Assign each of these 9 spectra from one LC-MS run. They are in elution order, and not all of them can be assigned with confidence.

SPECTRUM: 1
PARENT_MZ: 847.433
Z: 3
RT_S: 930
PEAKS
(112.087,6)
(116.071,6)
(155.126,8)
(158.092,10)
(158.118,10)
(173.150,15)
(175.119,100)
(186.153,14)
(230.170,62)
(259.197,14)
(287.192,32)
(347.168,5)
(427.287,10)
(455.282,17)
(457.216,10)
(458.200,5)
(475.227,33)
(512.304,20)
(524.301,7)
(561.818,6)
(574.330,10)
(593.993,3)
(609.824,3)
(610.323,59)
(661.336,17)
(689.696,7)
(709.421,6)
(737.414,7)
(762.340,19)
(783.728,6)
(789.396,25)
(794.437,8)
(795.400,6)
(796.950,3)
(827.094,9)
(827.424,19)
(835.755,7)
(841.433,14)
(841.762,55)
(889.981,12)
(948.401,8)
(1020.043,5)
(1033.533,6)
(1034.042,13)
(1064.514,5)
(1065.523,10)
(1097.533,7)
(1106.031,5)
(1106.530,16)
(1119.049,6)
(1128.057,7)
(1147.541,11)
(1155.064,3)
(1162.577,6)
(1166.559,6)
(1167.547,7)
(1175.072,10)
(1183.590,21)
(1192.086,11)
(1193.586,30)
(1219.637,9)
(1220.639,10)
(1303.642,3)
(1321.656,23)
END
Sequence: no peptide assigned

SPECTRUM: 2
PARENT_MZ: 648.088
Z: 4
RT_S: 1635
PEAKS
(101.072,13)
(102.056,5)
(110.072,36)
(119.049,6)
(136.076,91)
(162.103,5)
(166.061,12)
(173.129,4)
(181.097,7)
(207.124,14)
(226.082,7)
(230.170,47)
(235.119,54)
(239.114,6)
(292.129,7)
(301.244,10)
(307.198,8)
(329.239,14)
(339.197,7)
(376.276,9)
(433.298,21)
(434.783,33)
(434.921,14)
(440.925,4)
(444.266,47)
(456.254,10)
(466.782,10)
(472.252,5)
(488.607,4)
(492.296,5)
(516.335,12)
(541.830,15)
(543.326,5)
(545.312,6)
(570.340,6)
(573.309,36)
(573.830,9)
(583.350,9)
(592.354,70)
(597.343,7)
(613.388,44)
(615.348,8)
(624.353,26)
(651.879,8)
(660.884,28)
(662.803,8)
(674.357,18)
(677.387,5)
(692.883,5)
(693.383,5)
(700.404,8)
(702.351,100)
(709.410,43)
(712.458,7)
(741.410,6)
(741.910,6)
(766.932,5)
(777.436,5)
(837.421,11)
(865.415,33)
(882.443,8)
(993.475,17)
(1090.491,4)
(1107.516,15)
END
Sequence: [TMT6plex]-VDEEYQNPHTVDRVPM[Oxidation]GK[TMT6plex] isolated at M+1
Certainty: good, 90%
Lower-ranked matches: [TMT6plex]-VDEEYQNPHTVDRVP[Oxidation]MGK[TMT6plex] isolated at M+1 (speculative, 10%)
Assignments (best match): 702.35 [b4] | 136.08 [immonium Y] | 592.35 [y9-CH4SO²⁺] | 235.12 [internal-PH] | 230.17 [whole tag] | 444.27 [b2] | 613.39 [y4-CH4SO] | 709.41 [y11-CH4SO²⁺] | 110.07 [immonium H] | 573.31 [b3] | 434.78 [y6-CH4SO²⁺] | 865.42 [b5] | 660.88 [y10-CH4SO²⁺] | 624.35 [y9²⁺] | 433.30 [y2] | 674.36 [a4] | 993.48 [b6] | 1107.52 [b7] | 541.83 [y8-CH4SO²⁺] | 329.24 [b1] | 207.12 [internal-PH-CO] | 101.07 [immonium Q] | 516.34 [y3-CH4SO] | 837.42 [a5] | 301.24 [a1] | 466.78 [y6²⁺] | 376.28 [y1] | 573.83 [y8²⁺] | 662.80 [b9-NH3²⁺] | 307.20 [y4-CH4SO²⁺] | 615.35 [y9-H2O²⁺] | 292.13 [internal-YQ] | 339.20 [y4²⁺] | 712.46 [y5-CH4SO] | 741.91 [y11²⁺ 13C] | 239.11 [internal-HT] | 545.31 [a3] | 741.41 [y11²⁺] | 102.06 [immonium E] | 677.39 [y4] | 693.38 [y10²⁺ 13C] | 472.25 [internal-TVDR] | 692.88 [y10²⁺] | 1090.49 [b7-NH3]

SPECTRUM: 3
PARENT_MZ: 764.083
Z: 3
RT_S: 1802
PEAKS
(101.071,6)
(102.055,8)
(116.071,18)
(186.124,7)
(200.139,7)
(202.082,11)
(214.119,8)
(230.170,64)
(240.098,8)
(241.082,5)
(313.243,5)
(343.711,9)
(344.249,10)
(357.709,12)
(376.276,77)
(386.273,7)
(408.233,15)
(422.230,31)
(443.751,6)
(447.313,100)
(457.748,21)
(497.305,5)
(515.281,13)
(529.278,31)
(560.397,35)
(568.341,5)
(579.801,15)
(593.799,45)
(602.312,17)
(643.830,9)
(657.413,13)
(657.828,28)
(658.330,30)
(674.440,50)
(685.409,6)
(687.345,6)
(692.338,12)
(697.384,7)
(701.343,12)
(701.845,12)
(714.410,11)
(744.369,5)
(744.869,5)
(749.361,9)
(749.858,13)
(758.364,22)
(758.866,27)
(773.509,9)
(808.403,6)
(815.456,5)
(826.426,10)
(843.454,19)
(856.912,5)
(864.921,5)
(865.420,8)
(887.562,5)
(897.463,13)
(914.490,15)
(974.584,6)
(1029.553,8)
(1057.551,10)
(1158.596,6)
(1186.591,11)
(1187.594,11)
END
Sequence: [TMT6plex]-RQAEEAE[Methyl]EQANTNLSK[TMT6plex]
Certainty: good, 90%
Assignments: 376.28 [y1] | 230.17 [whole tag] | 593.80 [b8²⁺] | 529.28 [b7²⁺] | 422.23 [b5²⁺] | 658.33 [b9²⁺ 13C] | 657.83 [b9²⁺] | 457.75 [b6²⁺] | 843.45 [b5] | 914.49 [b6] | 897.46 [b6-NH3] | 357.71 [b4²⁺] | 1187.59 [b8 13C] | 714.41 [b4] | 1186.59 [b8] | 826.43 [b5-NH3] | 1057.55 [b7] | 1029.55 [a7] | 102.06 [immonium E] | 386.27 [b1] | 697.38 [b4-NH3] | 101.07 [immonium Q] | 1158.60 [a8] | 568.34 [b3-NH3] | 497.31 [b2-NH3] | 815.46 [a5]

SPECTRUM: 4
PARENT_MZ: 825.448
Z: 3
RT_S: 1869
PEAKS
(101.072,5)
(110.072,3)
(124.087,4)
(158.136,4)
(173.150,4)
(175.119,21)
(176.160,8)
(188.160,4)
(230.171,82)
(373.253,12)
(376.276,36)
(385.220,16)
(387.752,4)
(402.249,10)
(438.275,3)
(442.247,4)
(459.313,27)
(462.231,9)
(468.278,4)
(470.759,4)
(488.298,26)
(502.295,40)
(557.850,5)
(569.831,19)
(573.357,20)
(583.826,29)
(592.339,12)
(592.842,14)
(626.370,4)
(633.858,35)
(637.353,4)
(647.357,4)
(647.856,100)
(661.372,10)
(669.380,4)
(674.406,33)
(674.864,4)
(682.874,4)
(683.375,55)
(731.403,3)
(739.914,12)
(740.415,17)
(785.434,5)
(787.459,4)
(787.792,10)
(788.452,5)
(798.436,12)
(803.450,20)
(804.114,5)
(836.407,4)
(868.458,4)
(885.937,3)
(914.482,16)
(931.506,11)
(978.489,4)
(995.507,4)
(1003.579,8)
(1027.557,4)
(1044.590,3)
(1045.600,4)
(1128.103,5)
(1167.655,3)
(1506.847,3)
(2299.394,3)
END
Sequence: [TMT6plex]-GK[TMT6plex]ETEYQALQETNM[Oxidation]K[TMT6plex] isolated at M+1
Certainty: firm, 98%
Assignments: 647.86 [b7²⁺] | 230.17 [whole tag] | 683.38 [b8²⁺] | 502.30 [b5²⁺] | 376.28 [y1] | 674.41 [y4-CH4SO] | 583.83 [b6²⁺] | 459.31 [y2-CH4SO] | 803.45 [y5-CH4SO] | 573.36 [y3-CH4SO] | 740.42 [b9²⁺ 13C] | 739.91 [b9²⁺] | 931.51 [y6-CH4SO] | 1003.58 [b5] | 101.07 [immonium Q] | 637.35 [y3] | 674.86 [b8-NH3²⁺] | 868.46 [b11²⁺] | 1045.60 [y7-CH4SO 13C] | 995.51 [y6] | 731.40 [b9-NH3²⁺] | 1044.59 [y7-CH4SO]

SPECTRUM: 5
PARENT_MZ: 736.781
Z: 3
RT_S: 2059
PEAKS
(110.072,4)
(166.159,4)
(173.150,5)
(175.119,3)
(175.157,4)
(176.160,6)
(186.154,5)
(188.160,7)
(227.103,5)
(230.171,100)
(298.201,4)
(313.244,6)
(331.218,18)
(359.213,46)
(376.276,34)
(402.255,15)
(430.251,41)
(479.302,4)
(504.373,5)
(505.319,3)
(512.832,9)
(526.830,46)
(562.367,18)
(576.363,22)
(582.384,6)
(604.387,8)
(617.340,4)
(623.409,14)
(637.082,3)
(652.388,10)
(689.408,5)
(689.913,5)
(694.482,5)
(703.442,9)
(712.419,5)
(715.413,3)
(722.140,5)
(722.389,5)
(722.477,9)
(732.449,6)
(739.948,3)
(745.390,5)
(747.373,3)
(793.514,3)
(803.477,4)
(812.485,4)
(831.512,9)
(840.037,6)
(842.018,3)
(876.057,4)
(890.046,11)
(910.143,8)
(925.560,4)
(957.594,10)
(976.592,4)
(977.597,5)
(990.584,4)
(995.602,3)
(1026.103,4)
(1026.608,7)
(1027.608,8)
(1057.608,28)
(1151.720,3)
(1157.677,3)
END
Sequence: [TMT6plex]-EAPPAK[TMT6plex]VPEVQK[Succinyl]K[TMT6plex]
Certainty: good, 90%
Assignments: 230.17 [whole tag] | 359.21 [b1] | 526.83 [b6²⁺] | 430.25 [b2] | 376.28 [y1] | 1057.61 [y6] | 576.36 [b7²⁺] | 331.22 [a1] | 402.26 [a2] | 623.41 [internal-PPAK[TMT6plex]] | 890.05 [y11²⁺] | 722.48 [internal-PPAK[TMT6plex]V] | 831.51 [y4] | 604.39 [y2] | 732.45 [y3] | 689.91 [b9²⁺ 13C] | 227.10 [internal-PE] | 689.41 [b9²⁺] | 925.56 [y12²⁺] | 1151.72 [b7] | 715.41 [y3-NH3]

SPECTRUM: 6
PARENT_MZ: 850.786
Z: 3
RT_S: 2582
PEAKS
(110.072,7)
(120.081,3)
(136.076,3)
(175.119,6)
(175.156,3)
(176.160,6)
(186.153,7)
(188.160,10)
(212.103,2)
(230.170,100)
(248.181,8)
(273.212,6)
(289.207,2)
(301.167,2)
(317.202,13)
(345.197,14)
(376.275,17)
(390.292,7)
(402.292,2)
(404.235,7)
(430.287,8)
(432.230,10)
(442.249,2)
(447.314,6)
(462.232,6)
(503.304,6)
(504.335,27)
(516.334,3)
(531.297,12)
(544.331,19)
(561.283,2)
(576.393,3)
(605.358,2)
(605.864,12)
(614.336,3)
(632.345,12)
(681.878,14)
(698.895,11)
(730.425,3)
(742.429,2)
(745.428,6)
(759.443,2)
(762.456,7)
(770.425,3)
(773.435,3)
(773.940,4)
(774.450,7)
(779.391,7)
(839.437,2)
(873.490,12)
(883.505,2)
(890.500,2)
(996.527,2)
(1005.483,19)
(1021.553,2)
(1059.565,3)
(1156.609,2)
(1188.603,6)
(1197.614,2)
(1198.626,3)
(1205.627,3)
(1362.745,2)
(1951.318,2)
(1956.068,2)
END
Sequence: unidentified

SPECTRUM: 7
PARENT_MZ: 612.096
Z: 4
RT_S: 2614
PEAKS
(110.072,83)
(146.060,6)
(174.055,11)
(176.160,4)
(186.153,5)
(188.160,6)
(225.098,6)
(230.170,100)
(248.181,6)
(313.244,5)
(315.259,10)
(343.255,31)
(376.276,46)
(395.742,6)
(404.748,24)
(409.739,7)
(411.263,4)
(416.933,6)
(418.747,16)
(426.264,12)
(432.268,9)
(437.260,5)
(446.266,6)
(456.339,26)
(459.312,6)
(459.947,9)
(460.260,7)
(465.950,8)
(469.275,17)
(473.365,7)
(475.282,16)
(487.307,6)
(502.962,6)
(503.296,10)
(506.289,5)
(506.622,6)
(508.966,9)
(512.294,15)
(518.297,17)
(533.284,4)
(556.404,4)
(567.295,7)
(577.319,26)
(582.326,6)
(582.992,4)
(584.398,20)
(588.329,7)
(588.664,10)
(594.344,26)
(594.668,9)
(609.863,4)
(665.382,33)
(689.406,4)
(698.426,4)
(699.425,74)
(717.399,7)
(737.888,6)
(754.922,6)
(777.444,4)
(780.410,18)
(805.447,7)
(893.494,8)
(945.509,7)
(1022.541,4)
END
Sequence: [TMT6plex]-LLQDHTK[TMT6plex]EELDAW[Dioxidation]K[TMT6plex]
Certainty: good, 90%
Assignments: 230.17 [whole tag] | 110.07 [immonium H] | 699.43 [b4] | 376.28 [y1] | 665.38 [y3] | 343.26 [b1] | 594.34 [y2] | 456.34 [b2] | 577.32 [y2-NH3] | 584.40 [b3] | 780.41 [y4] | 518.30 [b9³⁺] | 469.28 [b6²⁺] | 418.75 [b5²⁺] | 475.28 [b8³⁺] | 315.26 [a1] | 432.27 [b7³⁺] | 893.49 [y5] | 460.26 [b6-H2O²⁺] | 409.74 [b5-H2O²⁺] | 717.40 [internal-TK[TMT6plex]EE] | 805.45 [y9²⁺] | 754.92 [y8²⁺] | 459.31 [internal-TK[TMT6plex]] | 487.31 [internal-K[TMT6plex]E] | 582.99 [y10³⁺] | 556.40 [a3] | 1022.54 [y6]

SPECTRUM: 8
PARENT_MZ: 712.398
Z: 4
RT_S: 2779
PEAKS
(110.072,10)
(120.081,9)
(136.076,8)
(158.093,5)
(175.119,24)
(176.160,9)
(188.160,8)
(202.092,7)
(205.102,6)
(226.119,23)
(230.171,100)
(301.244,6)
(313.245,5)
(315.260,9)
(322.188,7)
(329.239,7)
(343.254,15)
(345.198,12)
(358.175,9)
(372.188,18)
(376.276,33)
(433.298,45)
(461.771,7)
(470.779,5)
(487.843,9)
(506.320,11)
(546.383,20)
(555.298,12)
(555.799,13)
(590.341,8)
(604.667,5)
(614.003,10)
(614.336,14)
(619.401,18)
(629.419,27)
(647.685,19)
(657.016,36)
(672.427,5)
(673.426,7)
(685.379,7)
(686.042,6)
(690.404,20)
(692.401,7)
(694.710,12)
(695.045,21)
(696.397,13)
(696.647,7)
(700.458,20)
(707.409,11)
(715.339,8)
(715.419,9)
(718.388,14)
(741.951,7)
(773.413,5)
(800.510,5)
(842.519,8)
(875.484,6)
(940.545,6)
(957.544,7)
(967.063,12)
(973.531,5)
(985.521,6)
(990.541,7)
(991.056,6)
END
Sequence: [TMT6plex]-DYEK[TMT6plex]DK[TMT6plex]VC[Carbamidomethyl]NELAM[Oxidation]LGK[TMT6plex] isolated at M+1
Certainty: firm, 98%
Assignments: 230.17 [whole tag] | 433.30 [y2] | 657.02 [b10³⁺] | 376.28 [y1] | 629.42 [y4-CH4SO] | 695.05 [b11³⁺ 13C] | 546.38 [y3] | 700.46 [y5-CH4SO] | 614.34 [b9³⁺ 13C] | 718.39 [b12³⁺] | 555.80 [b5²⁺ 13C] | 555.30 [b5²⁺] | 694.71 [b11³⁺] | 345.20 [b1] | 614.00 [b9³⁺] | 136.08 [immonium Y]

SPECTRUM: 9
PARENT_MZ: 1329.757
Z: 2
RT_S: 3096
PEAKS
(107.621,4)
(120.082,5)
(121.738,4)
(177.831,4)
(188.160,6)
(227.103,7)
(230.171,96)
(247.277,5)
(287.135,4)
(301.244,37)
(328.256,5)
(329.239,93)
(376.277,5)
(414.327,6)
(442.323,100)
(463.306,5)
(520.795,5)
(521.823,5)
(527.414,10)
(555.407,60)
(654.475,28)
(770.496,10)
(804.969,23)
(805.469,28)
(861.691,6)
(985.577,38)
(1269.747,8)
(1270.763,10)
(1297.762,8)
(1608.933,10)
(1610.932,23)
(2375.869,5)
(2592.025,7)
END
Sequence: [TMT6plex]-VLIVSEDPELPYM[Oxidation]RPPLSK[TMT6plex] isolated at M+1
Certainty: fair, 75%
Lower-ranked matches: [TMT6plex]-VLIVSEDPELP[Oxidation]YMRPPLSK[TMT6plex] isolated at M+1 (speculative, 5%); [TMT6plex]-VLIVSEDP[Oxidation]ELPYMRPPLSK[TMT6plex] isolated at M+1 (speculative, 5%)
Assignments (best match): 442.32 [b2] | 230.17 [whole tag] | 329.24 [b1] | 555.41 [b3] | 985.58 [b7] | 301.24 [a1] | 654.48 [b4] | 527.41 [a3] | 1608.93 [y12-CH4SO] | 770.50 [y5] | 1269.75 [y9-CH4SO] | 227.10 [internal-PE] | 414.33 [a2] | 463.31 [y2] | 376.28 [y1]

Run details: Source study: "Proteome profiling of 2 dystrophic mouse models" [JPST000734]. Sample source (organism): Mus musculus. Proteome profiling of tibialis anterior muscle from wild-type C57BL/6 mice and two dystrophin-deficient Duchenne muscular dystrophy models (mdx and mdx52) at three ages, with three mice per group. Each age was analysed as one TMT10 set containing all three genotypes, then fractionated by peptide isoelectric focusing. Sample conditions: strain: C57BL/6 background; material: tibialis anterior muscle; health: mixed: healthy and Duchenne muscular dystrophy models; time: 16 weeks of age; multiplexed genotypes: wild type, mdx, mdx52 (3 mice each); fraction: IEF fraction 70. Proteolysis: trypsin. Instrument = Q Exactive; fragmentation = HCD.